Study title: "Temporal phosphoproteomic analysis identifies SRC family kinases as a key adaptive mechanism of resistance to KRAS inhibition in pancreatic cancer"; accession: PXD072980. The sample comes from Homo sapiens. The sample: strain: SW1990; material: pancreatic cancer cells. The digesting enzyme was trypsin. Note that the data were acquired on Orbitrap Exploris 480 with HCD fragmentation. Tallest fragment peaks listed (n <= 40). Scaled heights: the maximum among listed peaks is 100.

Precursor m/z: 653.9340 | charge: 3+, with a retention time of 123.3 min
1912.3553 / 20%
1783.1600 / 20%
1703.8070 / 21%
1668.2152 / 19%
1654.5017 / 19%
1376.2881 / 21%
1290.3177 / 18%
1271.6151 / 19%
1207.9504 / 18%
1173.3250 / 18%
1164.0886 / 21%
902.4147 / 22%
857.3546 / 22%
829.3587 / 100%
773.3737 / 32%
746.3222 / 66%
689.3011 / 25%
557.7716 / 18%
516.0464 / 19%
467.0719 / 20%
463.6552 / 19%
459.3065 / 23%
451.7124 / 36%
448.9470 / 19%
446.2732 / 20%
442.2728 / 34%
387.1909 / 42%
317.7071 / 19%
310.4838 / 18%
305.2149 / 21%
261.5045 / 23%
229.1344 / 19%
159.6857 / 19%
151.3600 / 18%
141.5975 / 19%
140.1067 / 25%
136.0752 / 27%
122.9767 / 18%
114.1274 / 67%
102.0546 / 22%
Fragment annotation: {"829.36": "y7-H3PO4", "746.32": "y6", "387.19": "b4 2+", "451.71": "b5 2+", "442.27": "b1", "773.37": "b4", "136.08": "imm. Y", "689.30": "y5", "102.05": "imm. E", "902.41": "b5", "305.21": "tag ion", "446.27": "y4"}
Proposed sequence: [+304.2071]-HTDDEMT[+79.9663]GY[+79.9663]VATR (almost certain, 99%)
Molecular formula: C69[13C]7H121N19[15N]2O33P2S; Calculated monoisotopic mass: 1958.7807 Da; Intensity explained: 43%; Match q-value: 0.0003; From protein: Mitogen-activated protein kinase 14 (MAPK14, Q16539); Protein positions: 174-186; Precursor neutral mass: 1958.780 Da